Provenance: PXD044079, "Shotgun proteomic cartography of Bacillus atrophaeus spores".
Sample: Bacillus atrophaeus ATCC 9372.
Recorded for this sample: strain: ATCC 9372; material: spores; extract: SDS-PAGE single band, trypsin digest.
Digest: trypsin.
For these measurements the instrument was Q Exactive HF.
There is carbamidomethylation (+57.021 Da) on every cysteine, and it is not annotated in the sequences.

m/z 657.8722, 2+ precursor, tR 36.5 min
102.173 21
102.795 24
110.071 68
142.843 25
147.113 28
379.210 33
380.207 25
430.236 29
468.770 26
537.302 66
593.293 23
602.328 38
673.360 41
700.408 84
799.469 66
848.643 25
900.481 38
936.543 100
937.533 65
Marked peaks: 936.543 y10; 700.408 y8; 110.071 H immonium; 799.469 y9; 537.302 y11^2+; 379.210 b4; 468.770 y10^2+
Peptide matches:
#1 GAIHHVGLAIGGGR [fairly high, 90%]
Modifications: none
Chemical formula: C57H95N21O15
Monoisotopic mass: 1313.7317 Da
Precursor mass error: -1.4 ppm
Matched intensity: 54%
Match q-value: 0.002
Protein: Cell wall endopeptidase (BATR1942_04180, A0ABN3Z7I6)
Residues: 249-262
Species: Bacillus atrophaeus
Measured neutral mass: 1313.730 Da
Residues the ladder does not order: G1-I3, G7-R14